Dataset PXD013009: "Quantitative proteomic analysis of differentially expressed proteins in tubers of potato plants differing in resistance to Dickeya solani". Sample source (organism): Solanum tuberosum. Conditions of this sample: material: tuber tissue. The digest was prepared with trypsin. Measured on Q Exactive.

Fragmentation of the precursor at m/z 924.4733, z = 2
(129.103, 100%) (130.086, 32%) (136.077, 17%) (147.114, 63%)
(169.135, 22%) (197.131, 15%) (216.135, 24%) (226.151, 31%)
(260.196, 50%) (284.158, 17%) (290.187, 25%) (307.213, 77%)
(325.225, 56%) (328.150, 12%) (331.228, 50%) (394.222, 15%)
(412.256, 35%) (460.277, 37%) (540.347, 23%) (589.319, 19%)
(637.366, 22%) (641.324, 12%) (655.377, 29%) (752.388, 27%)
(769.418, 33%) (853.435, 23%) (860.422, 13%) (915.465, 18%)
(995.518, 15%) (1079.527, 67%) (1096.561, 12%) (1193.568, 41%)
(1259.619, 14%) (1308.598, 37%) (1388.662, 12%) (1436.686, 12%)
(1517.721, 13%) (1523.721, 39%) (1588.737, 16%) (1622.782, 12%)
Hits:
- KPVSKDNPETYEEALK [high]
Mods: none
Elemental formula: C81H130N20O29
Mass error: +0.4 ppm
Backbone bonds with an ion: 14 of 15
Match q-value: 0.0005
Neutral mass: 1846.932 Da
Stretches of unproven order: P8-E9
Explained peaks: {"129.103": "y1-H2O", "130.086": "y1-NH3", "136.077": "Y immonium", "147.114": "y1", "216.135": "int(SK)", "226.151": "b2", "260.196": "y2", "284.158": "int(PVS)", "307.213": "b3-H2O", "325.225": "b3", "328.150": "int(PET)", "331.228": "y3", "412.256": "b4", "460.277": "y4", "540.347": "b5", "589.319": "y5", "637.366": "b6-H2O", "641.324": "int(PVSKDN)", "655.377": "b6", "752.388": "y6", "769.418": "b7", "853.435": "y7", "860.422": "y15^2", "915.465": "p-H2O^2", "995.518": "b9", "1079.527": "y9", "1096.561": "b10", "1193.568": "y10", "1259.619": "b11", "1308.598": "y11", "1388.662": "b12", "1436.686": "y12", "1517.721": "b13", "1523.721": "y13", "1588.737": "b14", "1622.782": "y14"}